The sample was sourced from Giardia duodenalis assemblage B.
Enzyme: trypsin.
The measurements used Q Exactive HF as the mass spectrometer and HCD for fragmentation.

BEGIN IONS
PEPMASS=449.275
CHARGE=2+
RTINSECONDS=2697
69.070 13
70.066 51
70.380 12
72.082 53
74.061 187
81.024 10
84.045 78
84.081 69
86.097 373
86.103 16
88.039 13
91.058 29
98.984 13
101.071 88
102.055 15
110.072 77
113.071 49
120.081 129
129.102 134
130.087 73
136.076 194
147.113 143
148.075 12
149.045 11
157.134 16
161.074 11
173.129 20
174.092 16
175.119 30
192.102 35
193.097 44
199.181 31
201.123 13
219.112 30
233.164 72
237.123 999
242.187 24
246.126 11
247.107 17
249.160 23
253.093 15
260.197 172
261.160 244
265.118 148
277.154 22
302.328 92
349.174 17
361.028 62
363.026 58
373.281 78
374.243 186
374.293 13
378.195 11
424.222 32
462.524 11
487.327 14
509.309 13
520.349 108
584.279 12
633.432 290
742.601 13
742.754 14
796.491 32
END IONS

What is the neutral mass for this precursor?
896.535 Da, where the mass equals 2 times (m/z − 1.00728).

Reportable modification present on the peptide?
No, nothing to report.

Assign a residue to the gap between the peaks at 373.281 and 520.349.
Delta = 147.068; match: phenylalanine (F) (residue mass 147.068).

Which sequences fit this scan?
TYLFLLK
Probability correct: 99%

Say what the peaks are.
237.123 → a2
86.097 → imm(L/I)
633.432 → y5
261.160 → int LF
136.076 → imm(Y)
74.061 → a1
374.243 → int LFL
260.197 → y2
265.118 → b2
147.113 → y1
129.102 → y1-H2O
120.081 → imm(F)
520.349 → y4
373.281 → y3
130.087 → y1-NH3
233.164 → int LF-CO
84.081 → imm(K-NH3)
796.491 → y6
424.222 → int YLF
242.187 → y2-H2O
249.160 → int YL-CO
277.154 → int YL
247.107 → b2-H2O
487.327 → int LFLL

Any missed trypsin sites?
None were missed.

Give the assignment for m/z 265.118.
m/z: 265.118 | Ion: b2 | Description: the first 2 residues (TY), charge 1+

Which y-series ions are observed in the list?
y1, y2, y3, y4, y5 and y6.